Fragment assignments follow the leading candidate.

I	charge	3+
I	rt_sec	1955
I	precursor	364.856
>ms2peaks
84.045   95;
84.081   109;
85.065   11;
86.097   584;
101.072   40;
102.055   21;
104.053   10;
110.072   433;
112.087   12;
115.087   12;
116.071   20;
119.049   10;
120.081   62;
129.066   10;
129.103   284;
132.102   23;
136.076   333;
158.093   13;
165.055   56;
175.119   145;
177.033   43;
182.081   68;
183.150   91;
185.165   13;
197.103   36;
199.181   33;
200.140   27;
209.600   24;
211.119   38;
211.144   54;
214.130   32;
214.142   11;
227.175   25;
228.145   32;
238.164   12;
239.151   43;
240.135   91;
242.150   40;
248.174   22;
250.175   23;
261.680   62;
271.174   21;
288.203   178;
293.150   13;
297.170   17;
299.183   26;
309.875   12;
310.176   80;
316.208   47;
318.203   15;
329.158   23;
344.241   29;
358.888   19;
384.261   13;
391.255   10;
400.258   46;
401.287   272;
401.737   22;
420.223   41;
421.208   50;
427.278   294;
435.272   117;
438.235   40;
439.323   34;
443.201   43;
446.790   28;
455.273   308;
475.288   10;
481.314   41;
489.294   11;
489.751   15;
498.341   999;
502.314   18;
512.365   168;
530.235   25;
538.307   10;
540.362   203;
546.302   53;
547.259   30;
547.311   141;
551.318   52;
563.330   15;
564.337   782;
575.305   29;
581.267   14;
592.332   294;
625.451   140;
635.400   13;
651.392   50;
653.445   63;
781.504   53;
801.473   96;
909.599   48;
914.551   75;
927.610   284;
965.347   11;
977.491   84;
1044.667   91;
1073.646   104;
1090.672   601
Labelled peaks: 175.119: y1, 288.203: y2, 435.272: y3, 563.330: y4, 214.130: b2, 329.158: b3, 443.201: b4, 530.235: b5, 158.093: y1-NH3, 271.174: y2-NH3, 546.302: y4-NH3, 197.103: b2-NH3, 84.045: imm. Q-NH3, 86.097: imm. L/I, 101.072: imm. Q, 112.087: imm. R-NH3, 120.081: imm. F
Proposed peptide: GRDNSQFLR
P(correct): 0.90
Elemental formula: C45H73N17O15; Calculated monoisotopic mass: 1091.5472 Da; Matched intensity: 16%; Species: Homo sapiens; Order not fixed by the main ion series: G1-R2
Likely also present: ARAKLLQKY, 3+, precursor 364.23. Ions: 182.081: y1, 228.145: b2, 299.183: b3, 310.176: y2, 427.278: b4, 438.235: y3, 540.362: b5, 551.318: y4, 653.445: b6, 781.504: b7, 909.599: b8

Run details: The sample originates from Homo sapiens. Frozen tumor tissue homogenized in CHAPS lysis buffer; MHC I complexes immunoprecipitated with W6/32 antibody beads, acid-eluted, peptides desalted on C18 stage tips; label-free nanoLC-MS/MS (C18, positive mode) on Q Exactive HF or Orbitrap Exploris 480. The sample: material: lung tumor tissue; clinical group: non-small cell lung carcinoma; extract: MHC class I immunoprecipitation (W6/32), eluted peptides. The analysis was done without digesting the sample with a protease.